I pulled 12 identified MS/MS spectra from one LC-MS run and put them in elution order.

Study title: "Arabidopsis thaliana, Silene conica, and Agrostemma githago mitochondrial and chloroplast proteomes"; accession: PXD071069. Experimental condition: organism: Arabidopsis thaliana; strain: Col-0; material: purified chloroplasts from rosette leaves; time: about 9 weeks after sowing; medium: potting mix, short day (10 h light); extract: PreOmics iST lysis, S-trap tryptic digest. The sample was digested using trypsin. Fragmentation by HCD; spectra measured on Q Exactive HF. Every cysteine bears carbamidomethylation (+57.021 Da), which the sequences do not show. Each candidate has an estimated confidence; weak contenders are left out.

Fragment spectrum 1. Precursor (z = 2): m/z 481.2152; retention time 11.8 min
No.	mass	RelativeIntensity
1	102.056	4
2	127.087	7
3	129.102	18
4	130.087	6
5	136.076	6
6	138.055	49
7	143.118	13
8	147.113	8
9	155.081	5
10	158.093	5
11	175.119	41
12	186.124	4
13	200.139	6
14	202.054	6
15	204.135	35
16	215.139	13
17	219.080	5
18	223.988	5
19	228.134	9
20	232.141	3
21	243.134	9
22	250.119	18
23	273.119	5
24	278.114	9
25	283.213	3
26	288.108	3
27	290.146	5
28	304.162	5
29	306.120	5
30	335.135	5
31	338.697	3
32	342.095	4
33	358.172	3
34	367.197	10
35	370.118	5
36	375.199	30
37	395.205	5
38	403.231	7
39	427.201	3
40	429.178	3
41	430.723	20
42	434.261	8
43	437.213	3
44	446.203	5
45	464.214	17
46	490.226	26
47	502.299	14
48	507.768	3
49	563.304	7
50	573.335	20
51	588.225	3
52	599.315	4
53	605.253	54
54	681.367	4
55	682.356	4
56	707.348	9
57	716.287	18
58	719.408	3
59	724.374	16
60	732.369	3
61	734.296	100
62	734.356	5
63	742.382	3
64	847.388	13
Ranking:
1. GGIEDDAER (99%)
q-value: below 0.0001; Neutral mass: 960.416 Da
Peak labels:
175.119,y(1)+
304.162,y(2)+
375.199,y(3)+
490.226,y(4)+
605.253,y(5)+
734.296,y(6)+
847.388,y(7)+
228.134,b(3)+
158.093,y(1)-NH3+
358.172,y(3)-NH3+
588.225,y(5)-NH3+
716.287,y(6)-H2O+
200.139,a(3)+
215.139,internal IE-CO
243.134,internal IE
102.056,immonium E

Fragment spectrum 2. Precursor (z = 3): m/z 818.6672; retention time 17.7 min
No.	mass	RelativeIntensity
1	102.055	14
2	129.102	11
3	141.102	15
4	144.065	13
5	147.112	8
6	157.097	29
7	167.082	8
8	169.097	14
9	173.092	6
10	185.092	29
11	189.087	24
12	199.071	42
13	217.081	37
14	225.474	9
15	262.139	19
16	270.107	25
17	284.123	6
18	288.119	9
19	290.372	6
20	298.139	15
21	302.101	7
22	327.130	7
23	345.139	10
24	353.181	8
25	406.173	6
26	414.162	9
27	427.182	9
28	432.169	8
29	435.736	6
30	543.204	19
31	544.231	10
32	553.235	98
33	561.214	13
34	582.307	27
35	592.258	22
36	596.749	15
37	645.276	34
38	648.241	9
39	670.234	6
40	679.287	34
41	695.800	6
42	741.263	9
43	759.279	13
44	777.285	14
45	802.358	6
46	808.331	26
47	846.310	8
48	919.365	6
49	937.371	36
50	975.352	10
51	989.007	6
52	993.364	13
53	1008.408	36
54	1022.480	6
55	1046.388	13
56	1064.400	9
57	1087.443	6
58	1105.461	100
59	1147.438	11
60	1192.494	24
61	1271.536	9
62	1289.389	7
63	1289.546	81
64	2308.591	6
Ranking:
1. DTAGSESESEATPSPAEESGSGEDK (99%)
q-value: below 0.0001; Source protein: Preprotein translocase subunit SECE1 (SECE1, O23342); Neutral mass: 2452.980 Da
Peak labels:
147.112,y(1)+
262.139,y(2)+
592.258,y(6)+
679.287,y(7)+
808.331,y(8)+
937.371,y(9)+
1008.408,y(10)+
1105.461,y(11)+
553.235,y(11)++
1192.494,y(12)+
596.749,y(12)++
1289.546,y(13)+
645.276,y(13)++
695.800,y(14)++
217.081,b(2)+
288.119,b(3)+
345.139,b(4)+
432.169,b(5)+
561.214,b(6)+
648.241,b(7)+
777.285,b(8)+
993.364,b(10)+
1064.400,b(11)+
129.102,y(1)-H2O+
919.365,y(9)-H2O+
1087.443,y(11)-H2O+
544.231,y(11)-H2O++
1271.536,y(13)-H2O+
199.071,b(2)-H2O+
270.107,b(3)-H2O+
327.130,b(4)-H2O+
414.162,b(5)-H2O+
543.204,b(6)-H2O+
759.279,b(8)-H2O+
846.310,b(9)-H2O+
975.352,b(10)-H2O+
1046.388,b(11)-H2O+
1147.438,b(12)-H2O+
189.087,a(2)+
141.102,internal PA-CO
157.097,internal PS-CO
167.082,internal PS-H2O
169.097,internal PA
173.092,internal TA
185.092,internal PS
298.139,internal PAE
353.181,internal PSPA
427.182,internal PAEE
102.055,immonium E

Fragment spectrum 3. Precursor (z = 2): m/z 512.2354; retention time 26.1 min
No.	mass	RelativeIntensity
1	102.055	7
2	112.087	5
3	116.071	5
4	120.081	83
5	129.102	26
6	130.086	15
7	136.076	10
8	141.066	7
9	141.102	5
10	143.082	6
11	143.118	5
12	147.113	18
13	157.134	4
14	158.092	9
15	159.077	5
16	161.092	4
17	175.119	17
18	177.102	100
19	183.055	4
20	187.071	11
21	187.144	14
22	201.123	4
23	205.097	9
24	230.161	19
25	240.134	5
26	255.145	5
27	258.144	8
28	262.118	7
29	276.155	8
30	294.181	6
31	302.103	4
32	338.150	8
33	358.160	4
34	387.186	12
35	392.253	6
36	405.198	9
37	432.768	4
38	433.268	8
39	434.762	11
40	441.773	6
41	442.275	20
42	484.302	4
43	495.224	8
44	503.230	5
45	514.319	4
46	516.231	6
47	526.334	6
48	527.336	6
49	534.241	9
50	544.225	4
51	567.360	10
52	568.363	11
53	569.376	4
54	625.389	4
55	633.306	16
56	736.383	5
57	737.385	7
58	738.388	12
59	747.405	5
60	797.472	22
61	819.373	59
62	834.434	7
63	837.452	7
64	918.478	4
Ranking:
1. GFGEVEEEK (99%)
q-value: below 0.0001; Neutral mass: 1022.456 Da
Peak labels:
147.113,y(1)+
276.155,y(2)+
405.198,y(3)+
534.241,y(4)+
633.306,y(5)+
819.373,y(7)+
205.097,b(2)+
262.118,b(3)+
129.102,y(1)-H2O+
130.086,y(1)-NH3+
258.144,y(2)-H2O+
387.186,y(3)-H2O+
516.231,y(4)-H2O+
177.102,a(2)+
503.230,p-H2O++
159.077,internal GE-CO
187.071,internal GE
358.160,internal EVE
102.055,immonium E
120.081,immonium F

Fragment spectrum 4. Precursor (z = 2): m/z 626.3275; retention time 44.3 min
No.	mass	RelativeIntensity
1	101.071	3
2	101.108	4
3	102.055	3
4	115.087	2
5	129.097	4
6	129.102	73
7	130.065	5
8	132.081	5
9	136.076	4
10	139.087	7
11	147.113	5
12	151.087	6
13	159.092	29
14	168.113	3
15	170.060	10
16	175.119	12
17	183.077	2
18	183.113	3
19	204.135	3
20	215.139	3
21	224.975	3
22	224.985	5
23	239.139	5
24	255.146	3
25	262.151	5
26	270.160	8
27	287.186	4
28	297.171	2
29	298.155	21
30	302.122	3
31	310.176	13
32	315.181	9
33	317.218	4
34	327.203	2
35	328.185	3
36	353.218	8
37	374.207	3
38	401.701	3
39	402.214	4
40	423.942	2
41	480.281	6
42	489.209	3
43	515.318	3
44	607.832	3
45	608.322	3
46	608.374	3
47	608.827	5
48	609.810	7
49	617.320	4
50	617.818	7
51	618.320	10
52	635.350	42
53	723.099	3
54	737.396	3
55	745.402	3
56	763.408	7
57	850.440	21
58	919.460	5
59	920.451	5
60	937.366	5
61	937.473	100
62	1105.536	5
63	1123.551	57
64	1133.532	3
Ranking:
1. KWSSQPYLSR (99%)
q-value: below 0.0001; Neutral mass: 1250.640 Da
Peak labels:
175.119,y(1)+
262.151,y(2)+
635.350,y(5)+
763.408,y(6)+
850.440,y(7)+
937.473,y(8)+
1123.551,y(9)+
315.181,b(2)+
402.214,b(3)+
618.320,y(5)-NH3+
745.402,y(6)-H2O+
919.460,y(8)-H2O+
920.451,y(8)-NH3+
1105.536,y(9)-H2O+
297.171,b(2)-H2O+
298.155,b(2)-NH3+
101.108,a(1)+
287.186,a(2)+
617.320,p-H2O++
617.818,p-NH3++
374.207,internal PYL
489.209,internal WSSQ
101.071,immonium Q
136.076,immonium Y
159.092,immonium W

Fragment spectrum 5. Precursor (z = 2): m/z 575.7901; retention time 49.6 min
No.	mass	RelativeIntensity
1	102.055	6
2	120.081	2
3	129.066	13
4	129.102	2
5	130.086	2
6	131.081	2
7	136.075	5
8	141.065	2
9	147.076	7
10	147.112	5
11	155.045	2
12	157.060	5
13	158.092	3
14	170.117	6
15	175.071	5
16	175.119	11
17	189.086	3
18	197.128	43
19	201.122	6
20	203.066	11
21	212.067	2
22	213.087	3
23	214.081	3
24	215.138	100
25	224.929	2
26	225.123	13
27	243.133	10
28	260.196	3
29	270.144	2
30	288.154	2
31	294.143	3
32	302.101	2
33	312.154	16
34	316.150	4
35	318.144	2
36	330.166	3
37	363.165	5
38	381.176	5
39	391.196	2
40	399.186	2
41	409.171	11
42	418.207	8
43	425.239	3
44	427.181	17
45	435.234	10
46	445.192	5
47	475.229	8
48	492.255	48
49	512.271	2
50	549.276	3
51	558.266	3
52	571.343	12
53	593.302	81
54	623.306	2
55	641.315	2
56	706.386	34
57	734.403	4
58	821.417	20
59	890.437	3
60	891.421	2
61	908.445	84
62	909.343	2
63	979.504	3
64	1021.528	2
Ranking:
1. EISDITGPYR (99%)
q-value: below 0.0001; Neutral mass: 1149.566 Da
Peak labels:
175.119,y(1)+
435.234,y(3)+
492.255,y(4)+
593.302,y(5)+
706.386,y(6)+
821.417,y(7)+
908.445,y(8)+
1021.528,y(9)+
243.133,b(2)+
330.166,b(3)+
445.192,b(4)+
158.092,y(1)-NH3+
418.207,y(3)-NH3+
475.229,y(4)-NH3+
890.437,y(8)-H2O+
891.421,y(8)-NH3+
225.123,b(2)-H2O+
312.154,b(3)-H2O+
427.181,b(4)-H2O+
641.315,b(6)-H2O+
102.055,a(1)+
215.138,a(2)+
175.071,internal SD-CO
201.122,internal IS
203.066,internal SD
316.150,internal ISD
318.144,internal GPY
136.075,immonium Y

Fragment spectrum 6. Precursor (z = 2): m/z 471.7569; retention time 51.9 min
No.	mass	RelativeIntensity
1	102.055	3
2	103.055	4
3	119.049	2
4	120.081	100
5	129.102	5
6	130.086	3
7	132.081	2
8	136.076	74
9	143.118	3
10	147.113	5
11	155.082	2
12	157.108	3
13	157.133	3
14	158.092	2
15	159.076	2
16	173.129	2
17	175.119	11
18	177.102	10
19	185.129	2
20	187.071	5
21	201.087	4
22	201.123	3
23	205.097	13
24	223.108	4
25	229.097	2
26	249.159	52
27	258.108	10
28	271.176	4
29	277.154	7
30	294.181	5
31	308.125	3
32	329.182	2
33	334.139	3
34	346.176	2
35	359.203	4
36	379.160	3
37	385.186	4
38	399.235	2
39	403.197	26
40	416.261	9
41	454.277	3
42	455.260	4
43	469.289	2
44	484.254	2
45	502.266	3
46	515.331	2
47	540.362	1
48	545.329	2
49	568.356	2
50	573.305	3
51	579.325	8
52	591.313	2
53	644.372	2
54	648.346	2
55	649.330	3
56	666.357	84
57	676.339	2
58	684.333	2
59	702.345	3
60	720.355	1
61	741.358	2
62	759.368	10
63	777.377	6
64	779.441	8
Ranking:
1. YISYGALR (99%)
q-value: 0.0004; Neutral mass: 941.499 Da
Peak labels:
175.119,y(1)+
416.261,y(4)+
579.325,y(5)+
666.357,y(6)+
779.441,y(7)+
277.154,b(2)+
157.108,y(1)-H2O+
158.092,y(1)-NH3+
271.176,y(2)-NH3+
399.235,y(4)-NH3+
648.346,y(6)-H2O+
649.330,y(6)-NH3+
346.176,b(3)-H2O+
249.159,a(2)+
157.133,internal AL-CO
173.129,internal IS-CO
185.129,internal AL
201.123,internal IS
308.125,internal SYG
379.160,internal SYGA
136.076,immonium Y

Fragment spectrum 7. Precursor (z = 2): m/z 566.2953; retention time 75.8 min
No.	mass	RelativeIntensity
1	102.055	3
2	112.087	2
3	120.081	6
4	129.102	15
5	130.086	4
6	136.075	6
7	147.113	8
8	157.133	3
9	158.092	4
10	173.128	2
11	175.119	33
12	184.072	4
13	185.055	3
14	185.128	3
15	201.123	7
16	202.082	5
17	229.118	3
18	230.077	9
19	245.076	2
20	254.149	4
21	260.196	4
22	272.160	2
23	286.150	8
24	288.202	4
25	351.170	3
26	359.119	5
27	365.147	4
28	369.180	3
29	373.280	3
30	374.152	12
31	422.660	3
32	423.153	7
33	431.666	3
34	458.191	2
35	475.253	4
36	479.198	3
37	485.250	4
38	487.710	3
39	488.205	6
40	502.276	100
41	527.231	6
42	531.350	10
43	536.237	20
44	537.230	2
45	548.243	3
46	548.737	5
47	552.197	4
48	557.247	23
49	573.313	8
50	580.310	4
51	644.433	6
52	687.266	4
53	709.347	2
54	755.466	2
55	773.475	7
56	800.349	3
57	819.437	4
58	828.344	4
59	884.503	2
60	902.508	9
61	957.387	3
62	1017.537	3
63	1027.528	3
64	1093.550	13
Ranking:
1. NDEELGTLLK (99%)
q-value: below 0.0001; Neutral mass: 1130.576 Da
Peak labels:
147.113,y(1)+
260.196,y(2)+
373.280,y(3)+
531.350,y(5)+
644.433,y(6)+
773.475,y(7)+
1017.537,y(9)+
230.077,b(2)+
359.119,b(3)+
129.102,y(1)-H2O+
130.086,y(1)-NH3+
755.466,y(7)-H2O+
884.503,y(8)-H2O+
202.082,a(2)+
102.055,immonium E

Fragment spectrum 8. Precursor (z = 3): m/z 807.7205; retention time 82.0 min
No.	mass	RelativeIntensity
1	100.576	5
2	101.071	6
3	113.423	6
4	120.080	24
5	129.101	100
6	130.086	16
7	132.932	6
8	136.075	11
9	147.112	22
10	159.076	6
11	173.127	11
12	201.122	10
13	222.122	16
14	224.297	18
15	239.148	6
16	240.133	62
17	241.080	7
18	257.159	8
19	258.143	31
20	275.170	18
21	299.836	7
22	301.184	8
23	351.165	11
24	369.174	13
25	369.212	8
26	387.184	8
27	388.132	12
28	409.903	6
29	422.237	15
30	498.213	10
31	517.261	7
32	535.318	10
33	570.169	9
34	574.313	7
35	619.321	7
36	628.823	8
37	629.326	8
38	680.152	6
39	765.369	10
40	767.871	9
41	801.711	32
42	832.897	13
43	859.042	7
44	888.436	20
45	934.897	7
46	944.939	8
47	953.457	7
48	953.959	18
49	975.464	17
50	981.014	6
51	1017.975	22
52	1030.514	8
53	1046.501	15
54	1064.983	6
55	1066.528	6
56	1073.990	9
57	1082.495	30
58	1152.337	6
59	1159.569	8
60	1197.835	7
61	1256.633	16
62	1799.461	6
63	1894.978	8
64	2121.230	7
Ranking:
1. EKEEELEEEEERNVNLFQK (99%)
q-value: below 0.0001; Neutral mass: 2420.140 Da
Peak labels:
147.112,y(1)+
275.170,y(2)+
422.237,y(3)+
535.318,y(4)+
574.313,y(9)++
767.871,y(12)++
953.457,y(15)++
1017.975,y(16)++
1082.495,y(17)++
258.143,b(2)+
387.184,b(3)+
1073.990,b(17)++
129.101,y(1)-H2O+
130.086,y(1)-NH3+
257.159,y(2)-H2O+
944.939,y(15)-NH3++
240.133,b(2)-H2O+
369.174,b(3)-H2O+
498.213,b(4)-H2O+
934.897,b(15)-H2O++
1064.983,b(17)-H2O++
801.711,p-H2O+++
388.132,internal EEE
101.071,immonium Q
120.080,immonium F

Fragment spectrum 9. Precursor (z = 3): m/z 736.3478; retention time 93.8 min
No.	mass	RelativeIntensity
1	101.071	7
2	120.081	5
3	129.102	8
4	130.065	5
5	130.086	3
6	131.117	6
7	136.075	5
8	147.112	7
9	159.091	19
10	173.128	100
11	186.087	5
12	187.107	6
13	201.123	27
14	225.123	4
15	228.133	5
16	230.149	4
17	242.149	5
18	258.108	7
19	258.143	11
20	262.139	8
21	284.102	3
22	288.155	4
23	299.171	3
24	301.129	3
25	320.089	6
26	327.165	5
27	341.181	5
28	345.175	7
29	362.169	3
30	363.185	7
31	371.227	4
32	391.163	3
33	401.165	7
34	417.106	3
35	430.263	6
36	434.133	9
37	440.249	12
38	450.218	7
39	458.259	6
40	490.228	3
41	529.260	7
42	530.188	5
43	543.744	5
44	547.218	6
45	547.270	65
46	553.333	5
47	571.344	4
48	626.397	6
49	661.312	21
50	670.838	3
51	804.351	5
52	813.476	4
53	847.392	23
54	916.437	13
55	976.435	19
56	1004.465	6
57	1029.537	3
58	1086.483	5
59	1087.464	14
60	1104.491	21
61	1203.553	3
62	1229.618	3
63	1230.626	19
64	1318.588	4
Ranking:
1. TVSGIINGM[Oxidation]DVQEWNPSTDK (99%)
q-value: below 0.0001; Neutral mass: 2206.022 Da
Peak labels:
147.112,y(1)+
262.139,y(2)+
363.185,y(3)+
450.218,y(4)+
547.270,y(5)+
661.312,y(6)+
847.392,y(7)+
976.435,y(8)+
1104.491,y(9)+
1203.553,y(10)+
1318.588,y(11)+
201.123,b(2)+
288.155,b(3)+
345.175,b(4)+
458.259,b(5)+
571.344,b(6)+
1004.465,b(10)+
129.102,y(1)-H2O+
130.086,y(1)-NH3+
529.260,y(5)-H2O+
1086.483,y(9)-H2O+
1087.464,y(9)-NH3+
543.744,y(9)-H2O++
327.165,b(4)-H2O+
440.249,b(5)-H2O+
553.333,b(6)-H2O+
173.128,a(2)+
430.263,a(5)+
187.107,internal VS
228.133,internal IN
258.108,internal QE
258.143,internal SGI
301.129,internal WN
320.089,internal GM[Oxidation]D
371.227,internal SGII
401.165,internal PSTD
434.133,internal NGM[Oxidation]D
101.071,immonium Q
159.091,immonium W

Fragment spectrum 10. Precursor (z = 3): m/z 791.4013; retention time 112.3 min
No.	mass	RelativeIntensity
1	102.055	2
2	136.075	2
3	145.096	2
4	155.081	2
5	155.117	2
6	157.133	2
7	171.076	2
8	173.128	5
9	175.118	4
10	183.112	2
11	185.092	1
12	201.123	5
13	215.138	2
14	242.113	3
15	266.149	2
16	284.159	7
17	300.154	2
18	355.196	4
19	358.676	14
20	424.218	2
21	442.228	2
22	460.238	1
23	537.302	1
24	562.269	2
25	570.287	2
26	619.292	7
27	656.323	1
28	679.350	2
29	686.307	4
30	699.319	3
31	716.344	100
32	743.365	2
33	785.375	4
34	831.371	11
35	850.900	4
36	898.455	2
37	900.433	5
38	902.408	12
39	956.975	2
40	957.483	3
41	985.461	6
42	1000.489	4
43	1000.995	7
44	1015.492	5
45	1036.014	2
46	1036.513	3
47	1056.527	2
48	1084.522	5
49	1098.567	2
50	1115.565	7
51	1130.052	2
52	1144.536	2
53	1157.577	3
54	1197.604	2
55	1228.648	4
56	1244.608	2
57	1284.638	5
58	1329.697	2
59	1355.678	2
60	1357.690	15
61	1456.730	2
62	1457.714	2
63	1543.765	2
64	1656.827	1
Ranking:
1. LSTASLVGRDDLEIADPGSNWR (99%)
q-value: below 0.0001; Source protein: Probable transmembrane GTPase FZO-like, chloroplastic (FZL, Q1KPV0); Neutral mass: 2371.182 Da
Peak labels:
175.118,y(1)+
562.269,y(4)+
619.292,y(5)+
716.344,y(6)+
358.676,y(6)++
831.371,y(7)+
902.408,y(8)+
1015.492,y(9)+
1144.536,y(10)+
850.900,y(15)++
900.433,y(16)++
956.975,y(17)++
1000.489,y(18)++
1036.014,y(19)++
1130.052,y(21)++
201.123,b(2)+
460.238,b(5)+
1115.565,b(11)+
1228.648,b(12)+
1357.690,b(13)+
679.350,b(13)++
1656.827,b(16)+
699.319,y(6)-NH3+
183.112,b(2)-H2O+
284.159,b(3)-H2O+
355.196,b(4)-H2O+
442.228,b(5)-H2O+
173.128,a(2)+
1329.697,a(13)+
155.081,internal PG
242.113,internal PGS
300.154,internal IAD
102.055,immonium E
957.483,y(17)++ 13C
1000.995,y(18)++ 13C
1036.513,y(19)++ 13C

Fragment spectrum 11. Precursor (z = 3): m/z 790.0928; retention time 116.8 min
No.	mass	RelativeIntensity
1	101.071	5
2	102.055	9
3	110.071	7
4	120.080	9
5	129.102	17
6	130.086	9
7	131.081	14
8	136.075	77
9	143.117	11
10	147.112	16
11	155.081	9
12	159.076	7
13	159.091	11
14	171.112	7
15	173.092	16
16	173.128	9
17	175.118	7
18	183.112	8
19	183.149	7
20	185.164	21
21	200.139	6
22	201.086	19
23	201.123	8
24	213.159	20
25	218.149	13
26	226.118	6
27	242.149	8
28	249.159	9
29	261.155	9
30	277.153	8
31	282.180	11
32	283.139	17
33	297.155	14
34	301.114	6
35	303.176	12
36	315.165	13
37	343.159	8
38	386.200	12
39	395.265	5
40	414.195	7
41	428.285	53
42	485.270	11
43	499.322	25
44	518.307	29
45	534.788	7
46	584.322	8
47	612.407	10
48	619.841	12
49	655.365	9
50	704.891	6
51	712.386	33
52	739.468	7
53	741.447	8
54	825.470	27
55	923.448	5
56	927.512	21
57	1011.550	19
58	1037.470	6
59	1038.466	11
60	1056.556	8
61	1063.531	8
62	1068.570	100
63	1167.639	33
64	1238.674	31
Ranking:
1. VLLSLNVAGSEAGTEGEEIAPLAK (90%)
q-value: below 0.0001; Neutral mass: 2367.257 Da
Peak labels:
147.112,y(1)+
218.149,y(2)+
428.285,y(4)+
499.322,y(5)+
612.407,y(6)+
741.447,y(7)+
927.512,y(9)+
1056.556,y(10)+
213.159,b(2)+
739.468,b(7)+
129.102,y(1)-H2O+
130.086,y(1)-NH3+
200.139,y(2)-H2O+
201.123,y(2)-NH3+
395.265,b(4)-H2O+
185.164,a(2)+
282.180,internal IAP
297.155,internal SLN-H2O
315.165,internal SLN
102.055,immonium E

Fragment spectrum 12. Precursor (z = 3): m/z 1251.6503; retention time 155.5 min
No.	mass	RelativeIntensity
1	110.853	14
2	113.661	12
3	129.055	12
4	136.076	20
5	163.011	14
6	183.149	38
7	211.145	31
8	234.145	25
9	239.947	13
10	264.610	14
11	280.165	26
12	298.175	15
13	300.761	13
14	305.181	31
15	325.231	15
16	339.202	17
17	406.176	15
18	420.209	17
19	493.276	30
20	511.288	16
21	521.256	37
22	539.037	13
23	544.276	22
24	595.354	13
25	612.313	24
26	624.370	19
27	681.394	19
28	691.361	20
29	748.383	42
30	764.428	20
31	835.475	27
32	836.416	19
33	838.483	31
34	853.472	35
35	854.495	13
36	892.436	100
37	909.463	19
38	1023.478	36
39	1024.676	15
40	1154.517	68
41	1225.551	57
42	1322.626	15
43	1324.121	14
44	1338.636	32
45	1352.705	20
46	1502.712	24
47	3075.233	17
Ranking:
1. TAPLGAISAAPWGSALILPISYTYIAMMGSGGLTDASK (90%)
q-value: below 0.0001; Neutral mass: 3751.929 Da
Peak labels:
234.145,y(2)+
305.181,y(3)+
420.209,y(4)+
521.256,y(5)+
691.361,y(7)+
748.383,y(8)+
892.436,y(10)+
1023.478,y(11)+
1154.517,y(12)+
1225.551,y(13)+
1338.636,y(14)+
511.288,b(6)+
624.370,b(7)+
853.472,b(10)+
493.276,b(6)-H2O+
764.428,b(9)-H2O+
183.149,internal PL-CO
211.145,internal PL
280.165,internal PIS-H2O
298.175,internal PIS
339.202,internal APLG
612.313,internal PWGSAL
136.076,immonium Y